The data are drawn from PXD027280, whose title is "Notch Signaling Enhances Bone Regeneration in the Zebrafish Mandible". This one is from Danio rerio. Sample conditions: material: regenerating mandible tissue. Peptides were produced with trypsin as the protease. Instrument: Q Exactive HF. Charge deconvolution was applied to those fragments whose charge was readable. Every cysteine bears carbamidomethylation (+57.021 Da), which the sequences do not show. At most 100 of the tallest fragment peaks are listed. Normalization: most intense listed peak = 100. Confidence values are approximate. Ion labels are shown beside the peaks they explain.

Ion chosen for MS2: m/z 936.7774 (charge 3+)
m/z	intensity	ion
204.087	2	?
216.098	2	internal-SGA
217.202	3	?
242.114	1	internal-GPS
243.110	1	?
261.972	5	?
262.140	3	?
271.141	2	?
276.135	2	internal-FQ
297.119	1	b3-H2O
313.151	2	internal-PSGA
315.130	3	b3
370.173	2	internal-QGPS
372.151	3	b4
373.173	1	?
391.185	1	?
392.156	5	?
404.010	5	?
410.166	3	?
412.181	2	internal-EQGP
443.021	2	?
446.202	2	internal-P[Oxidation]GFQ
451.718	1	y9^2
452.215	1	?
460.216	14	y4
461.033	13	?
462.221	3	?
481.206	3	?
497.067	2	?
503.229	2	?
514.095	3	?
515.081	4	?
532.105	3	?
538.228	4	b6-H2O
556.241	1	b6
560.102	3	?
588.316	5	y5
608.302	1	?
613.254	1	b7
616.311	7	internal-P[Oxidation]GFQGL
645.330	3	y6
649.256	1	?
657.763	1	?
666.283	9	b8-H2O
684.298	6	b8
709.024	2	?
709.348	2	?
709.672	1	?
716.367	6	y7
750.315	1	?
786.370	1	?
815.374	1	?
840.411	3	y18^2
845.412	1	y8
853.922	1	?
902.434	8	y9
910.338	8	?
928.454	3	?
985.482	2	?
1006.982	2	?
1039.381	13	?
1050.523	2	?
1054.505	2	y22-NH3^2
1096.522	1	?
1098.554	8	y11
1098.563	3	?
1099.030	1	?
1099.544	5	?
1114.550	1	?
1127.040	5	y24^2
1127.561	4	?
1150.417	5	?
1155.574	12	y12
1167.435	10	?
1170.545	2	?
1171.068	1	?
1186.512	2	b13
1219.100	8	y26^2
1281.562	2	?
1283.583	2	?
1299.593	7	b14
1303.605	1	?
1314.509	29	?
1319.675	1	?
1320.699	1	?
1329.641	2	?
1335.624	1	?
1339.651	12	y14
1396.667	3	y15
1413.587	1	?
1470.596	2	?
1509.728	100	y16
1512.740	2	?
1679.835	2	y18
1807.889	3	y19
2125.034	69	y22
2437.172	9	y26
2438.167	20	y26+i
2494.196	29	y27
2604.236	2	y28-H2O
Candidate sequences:
1. GEQGPSGAP[Oxidation]GFQGLP[Oxidation]GP[Oxidation]AGPVGEAGKP[Oxidation]GDR	more likely than not, 70%
2. something else	less likely, 30%